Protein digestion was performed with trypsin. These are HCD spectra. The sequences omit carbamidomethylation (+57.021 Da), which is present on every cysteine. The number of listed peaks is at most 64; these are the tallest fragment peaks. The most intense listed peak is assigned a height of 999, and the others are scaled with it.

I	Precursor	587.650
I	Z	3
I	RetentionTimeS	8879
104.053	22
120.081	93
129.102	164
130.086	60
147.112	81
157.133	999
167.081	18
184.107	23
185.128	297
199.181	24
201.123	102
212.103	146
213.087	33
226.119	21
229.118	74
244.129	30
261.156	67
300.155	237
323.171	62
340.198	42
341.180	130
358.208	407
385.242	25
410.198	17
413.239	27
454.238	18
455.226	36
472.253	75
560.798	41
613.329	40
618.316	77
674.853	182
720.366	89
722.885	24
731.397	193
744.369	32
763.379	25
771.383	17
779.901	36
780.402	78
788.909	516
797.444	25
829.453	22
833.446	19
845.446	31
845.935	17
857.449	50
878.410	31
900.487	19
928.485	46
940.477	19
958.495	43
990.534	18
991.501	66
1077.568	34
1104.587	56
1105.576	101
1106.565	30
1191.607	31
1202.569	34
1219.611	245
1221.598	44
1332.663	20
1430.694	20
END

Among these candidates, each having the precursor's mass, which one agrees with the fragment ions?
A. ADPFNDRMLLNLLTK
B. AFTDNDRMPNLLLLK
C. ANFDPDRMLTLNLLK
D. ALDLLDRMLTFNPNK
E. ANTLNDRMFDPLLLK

D = ALDLLDRMLTFNPNK.

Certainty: very high
Matched peaks:
immonium M 104.053
immonium F 120.081
y1-H2O 129.102
y1-NH3 130.086
y1 147.112
a2 157.133
internal-NP-CO 184.107
b2 185.128
internal-LD-CO 201.123
internal-NP 212.103
internal-LD 229.118
y2-NH3 244.129
y2 261.156
b3 300.155
y3-H2O 340.198
y3-NH3 341.180
y3 358.208
a4 385.242
b4 413.239
y4-H2O 454.238
y4-NH3 455.226
y4 472.253
y9 2+ 560.798
y10 2+ 618.316
y11 2+ 674.853
y6 720.366
y12-NH3 2+ 722.885
y12 2+ 731.397
y13-H2O 2+ 779.901
y13-NH3 2+ 780.402
y13 2+ 788.909
b7 797.444
y7 833.446
y14 2+ 845.446
b8 928.485